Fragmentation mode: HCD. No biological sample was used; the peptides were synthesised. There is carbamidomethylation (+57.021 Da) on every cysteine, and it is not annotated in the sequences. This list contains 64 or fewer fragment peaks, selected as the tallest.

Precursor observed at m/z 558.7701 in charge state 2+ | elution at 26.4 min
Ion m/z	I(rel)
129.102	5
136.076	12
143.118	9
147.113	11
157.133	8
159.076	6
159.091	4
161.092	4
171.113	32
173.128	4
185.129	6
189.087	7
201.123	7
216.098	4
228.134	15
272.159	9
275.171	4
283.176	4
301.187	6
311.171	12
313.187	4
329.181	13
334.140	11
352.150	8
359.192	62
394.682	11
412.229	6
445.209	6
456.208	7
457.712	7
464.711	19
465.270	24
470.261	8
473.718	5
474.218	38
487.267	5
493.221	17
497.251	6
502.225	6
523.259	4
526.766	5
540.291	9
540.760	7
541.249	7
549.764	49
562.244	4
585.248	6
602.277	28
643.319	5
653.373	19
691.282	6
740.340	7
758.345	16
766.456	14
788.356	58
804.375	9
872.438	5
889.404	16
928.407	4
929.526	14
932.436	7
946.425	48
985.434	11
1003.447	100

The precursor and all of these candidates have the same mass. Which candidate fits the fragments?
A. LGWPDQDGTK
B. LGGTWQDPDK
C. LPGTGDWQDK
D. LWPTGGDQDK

(B)

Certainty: 99%
Fragment annotation:
129.10	y1-H2O
143.12	a2
147.11	y1
159.08	internal-GT
159.09	W immonium
171.11	b2
216.10	internal-GGT
228.13	b3
301.19	a4
311.17	b4-H2O
329.18	b4
359.19	y3
394.68	y6^2
445.21	y7^2
456.21	y4-H2O
464.71	y8-H2O^2
473.72	y8^2
474.22	y4
493.22	y9-H2O^2
497.25	b5-H2O
502.23	y9^2
549.76	p-H2O^2
585.25	y5-NH3
602.28	y5
643.32	b6
740.34	b7-H2O
758.35	b7
788.36	y6
889.40	y7
928.41	y8-H2O
946.43	y8
985.43	y9-H2O
1003.45	y9